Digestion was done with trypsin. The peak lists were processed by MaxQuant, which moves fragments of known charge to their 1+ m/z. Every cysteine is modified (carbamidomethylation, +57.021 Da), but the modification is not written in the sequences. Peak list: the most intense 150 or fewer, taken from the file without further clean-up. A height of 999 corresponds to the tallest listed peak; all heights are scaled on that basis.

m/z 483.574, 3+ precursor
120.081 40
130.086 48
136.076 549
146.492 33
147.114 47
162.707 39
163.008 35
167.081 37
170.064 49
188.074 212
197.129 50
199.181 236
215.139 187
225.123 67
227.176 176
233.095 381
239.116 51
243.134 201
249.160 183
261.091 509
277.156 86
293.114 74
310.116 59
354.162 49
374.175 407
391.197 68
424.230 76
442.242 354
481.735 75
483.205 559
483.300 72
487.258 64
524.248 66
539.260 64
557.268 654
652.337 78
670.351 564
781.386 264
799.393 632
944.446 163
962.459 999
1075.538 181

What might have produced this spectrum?
MELLYELDGHTK, 99%

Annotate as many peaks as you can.
962.459,y8
557.268,y5
799.393,y7
670.351,y6
136.076,Imm-Y
261.091,b2
374.175,b3
233.095,a2
442.242,y4
781.386,y7-18
199.181,int LL-28
243.134,int EL
215.139,int EL-28
249.160,int LY-28
1075.538,y9
227.176,int LL
944.446,y8-18
277.156,int LY
652.337,y6-18
424.230,y4-18
481.735,y8^2
293.114,int YE
391.197,y7-18^2
225.123,int EL-18
487.258,b4
539.260,y5-18
310.116,int DGH
239.116,int HT
130.086,y1-17
147.114,y1

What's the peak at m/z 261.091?
The annotation at m/z 261.091 is b2, which stands for the first 2 residues (ME), charge 1+.